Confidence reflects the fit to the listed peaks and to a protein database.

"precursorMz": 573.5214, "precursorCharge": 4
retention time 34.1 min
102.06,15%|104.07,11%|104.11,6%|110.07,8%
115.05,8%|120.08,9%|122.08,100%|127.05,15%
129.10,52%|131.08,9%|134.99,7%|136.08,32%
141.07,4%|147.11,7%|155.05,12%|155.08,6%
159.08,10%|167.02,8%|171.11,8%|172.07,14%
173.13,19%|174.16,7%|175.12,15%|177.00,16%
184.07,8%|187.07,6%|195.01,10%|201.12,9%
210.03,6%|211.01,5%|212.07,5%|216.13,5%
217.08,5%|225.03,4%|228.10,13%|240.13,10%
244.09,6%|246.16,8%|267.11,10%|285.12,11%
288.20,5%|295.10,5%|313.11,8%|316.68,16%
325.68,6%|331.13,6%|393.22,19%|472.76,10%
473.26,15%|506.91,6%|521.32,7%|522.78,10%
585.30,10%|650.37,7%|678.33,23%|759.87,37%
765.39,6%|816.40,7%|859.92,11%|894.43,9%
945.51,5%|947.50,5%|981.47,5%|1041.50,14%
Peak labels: imm(E) (102.06), imm(F) (120.08), imm(Y) (136.08), b2-NH3 (155.05), b2 (172.07), y1 (175.12), b3-NH3 (212.07), int GGE (244.09), y2 (246.16), b4-NH3 (313.11), y5-H2O²⁺ (316.68), y5²⁺ (325.68), int GGES (331.13), y3 (393.22), y12³⁺ (506.91), y4 (521.32), y9²⁺ (585.30), y5 (650.37), y11²⁺ (678.33), y12²⁺ (759.87), y6 (765.39), y13²⁺ (816.40), y14²⁺ (859.92), y7 (894.43), y17²⁺ (981.47), y8 (1041.50)
Putative peptide: GNGTGGESIYGEKFEDEKFAR
Estimated confidence: very high
Mods: none | Monoisotopic mass: 2290.0502 Da | Backbone bonds with an ion: 15 of 20 | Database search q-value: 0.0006 | Residues whose order the peaks leave open: G1-N2, G3-T4, G5-E7, G11-E12

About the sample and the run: The sample was prepared from Macrostomum lignano. Footprint, tail tissue or PNA pull-down proteins reduced (DTT), alkylated (iodoacetamide), digested with trypsin, chymotrypsin, V8, LysC or LysN, ZipTip C18 cleanup; nano-HPLC C18 column coupled to Q Exactive. Experimental condition: strain: DV1. Digestion was done with trypsin. The fragmentation method was HCD, and the measurements were made on Q Exactive.